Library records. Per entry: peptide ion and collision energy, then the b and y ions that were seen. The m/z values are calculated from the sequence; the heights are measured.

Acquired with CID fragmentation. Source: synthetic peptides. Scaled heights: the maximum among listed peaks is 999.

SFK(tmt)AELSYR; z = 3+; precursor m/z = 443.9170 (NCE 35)
175.119	70	y1
235.108	130	b2
269.653	20	y4^2
296.686	450	b3^2
332.205	180	b4^2
334.174	10	y5^2
338.182	70	y2
369.693	60	y6^2
396.726	799	b5^2
425.214	430	y3
453.268	80	b6^2
496.784	30	b7^2
538.298	999	y4
548.322	480	y7^2
578.316	80	b8^2
592.366	270	b3
663.403	30	b4
667.341	240	y5
738.378	110	y6
792.445	10	b5

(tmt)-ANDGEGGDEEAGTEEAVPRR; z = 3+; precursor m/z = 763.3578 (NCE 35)
264.174	21	y4^2
299.693	181	y5^2
301.207	64	b1
364.214	149	y6^2
415.250	106	b2
428.273	223	y3
479.259	42	y8^2
507.770	96	y9^2
527.341	42	y4
530.277	988	b3
543.289	723	y10^2
587.299	64	b4
598.378	138	y5
607.810	234	y11^2
672.331	999	y12^2
716.341	489	b5
727.421	128	y6
729.845	53	y13^2
773.363	85	b6
786.866	298	y15^2
830.384	96	b7
851.387	21	y16^2
856.464	42	y7
879.898	819	y17^2
937.412	64	y18^2
945.411	755	b8
957.511	21	y8
994.433	117	y19^2
1014.533	42	y9
1057.477	414	b19^2
1074.454	223	b9
1085.570	32	y10
1203.496	223	b10
1214.612	11	y11
1274.533	106	b11
1331.555	53	b12
1343.655	21	y12
1432.603	21	b13
1561.645	32	b14
1690.688	53	b15
1761.725	11	b16
1860.793	21	b17

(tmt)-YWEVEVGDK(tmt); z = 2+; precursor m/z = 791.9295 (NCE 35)
376.276	999	y1
393.234	290	b1
491.303	80	y2
548.324	450	y3
579.313	170	b2
647.393	440	y4
708.355	629	b3
776.435	310	y5
807.424	260	b4
875.504	390	y6
936.466	569	b5
1004.546	230	y7
1035.535	340	b6
1092.556	80	b7
1190.625	460	y8
1207.583	819	b8

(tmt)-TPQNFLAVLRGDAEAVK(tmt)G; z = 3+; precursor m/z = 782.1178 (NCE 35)
331.218	100	b1
433.297	70	y2
532.366	30	y3
556.329	20	b3
566.320	20	y9^2
603.403	120	y4
622.862	30	y10^2
670.372	70	b4
672.396	50	y11^2
685.411	70	b10^2
707.914	60	y12^2
713.922	40	b11^2
732.445	60	y5
764.456	70	y13^2
771.435	160	b12^2
803.482	230	y6
806.954	20	b13^2
817.441	40	b5
837.991	40	y14^2
871.475	140	b14^2
895.012	70	y15^2
906.994	60	b15^2
918.509	30	y7
930.525	40	b6
956.528	60	b16^2
959.041	30	y16^2
975.531	90	y8
1001.562	60	b7
1007.568	999	y17^2
1100.630	40	b8
1131.632	10	y9
1213.714	20	b9
1244.716	10	y10

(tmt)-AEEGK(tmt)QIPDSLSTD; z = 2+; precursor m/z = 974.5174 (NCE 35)
301.207	20	b1
430.250	30	b2
559.292	70	b3
607.861	180	b7^2
616.314	30	b4
656.387	70	b8^2
695.375	20	y11^2
713.901	999	b9^2
734.320	190	y7
757.417	180	b10^2
759.896	30	y12^2
813.959	150	b11^2
824.417	30	y13^2
847.404	30	y8
857.475	140	b12^2
907.999	130	b13^2
1101.630	140	b6
1214.714	290	b7
1389.742	50	y11
1518.785	20	y12
1647.828	10	y13

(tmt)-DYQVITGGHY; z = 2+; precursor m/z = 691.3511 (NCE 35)
319.140	180	y2
345.197	70	b1
376.162	50	y3
433.183	130	y4
508.260	30	b2
534.231	370	y5
600.814	999	b9^2
636.319	180	b3
647.315	130	y6
735.387	350	b4
746.383	40	y7
848.472	709	b5
874.442	20	y8
949.519	280	b6
1006.541	140	b7
1037.505	60	y9
1063.562	729	b8

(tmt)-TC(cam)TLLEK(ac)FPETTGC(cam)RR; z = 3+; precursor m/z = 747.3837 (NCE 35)
274.640	20	y4^2
325.164	30	y5^2
331.218	70	b1
375.687	519	y6^2
440.209	30	y7^2
488.735	260	y8^2
491.249	60	b2
548.272	50	y4
559.310	110	b7^2
562.269	140	y9^2
592.296	170	b3
632.844	120	b8^2
647.322	999	y10^2
649.320	50	y5
681.370	50	b9^2
705.380	490	b4
711.843	320	y11^2
750.368	30	y6
768.385	100	y12^2
796.416	20	b11^2
818.464	380	b5
824.927	90	y13^2
846.939	50	b12^2
875.451	170	y14^2
879.410	40	y7
947.507	719	b6
955.467	380	y15^2
976.463	150	y8
1033.516	519	b15^2
1117.612	440	b7
1123.531	30	y9
1264.681	270	b8
1293.637	20	y10
1490.776	60	b10

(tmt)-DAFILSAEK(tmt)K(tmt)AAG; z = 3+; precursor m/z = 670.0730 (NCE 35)
345.197	516	b1
416.234	322	b2
466.818	612	y5^2
531.340	226	y6^2
563.303	838	b3
566.858	322	y7^2
575.371	290	y4
610.374	677	y8^2
676.387	548	b4
717.424	322	b9^2
723.458	483	y10^2
789.471	451	b5
796.992	483	y11^2
832.511	999	y12^2
876.503	193	b6
931.571	64	b11^2
932.629	193	y5
947.540	64	b7
1061.672	129	y6
1076.583	258	b8
1132.709	97	y7
1219.741	161	y8
1332.825	64	y9

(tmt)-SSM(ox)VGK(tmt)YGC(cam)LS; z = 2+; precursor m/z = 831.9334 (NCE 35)
317.202	70	b1
404.234	80	b2
478.757	10	y6^2
532.812	170	b6^2
551.270	100	b3
556.802	20	y8^2
599.249	40	y5
614.344	280	b7^2
630.320	30	y9^2
642.855	190	b8^2
650.338	170	b4
673.836	20	y10^2
707.360	60	b5
722.870	689	b9^2
779.412	999	b10^2
956.507	70	y6
1013.529	360	y7
1064.617	90	b6
1112.597	140	y8
1227.681	20	b7
1259.633	70	y9
1284.702	30	b8
1346.665	110	y10
1444.733	70	b9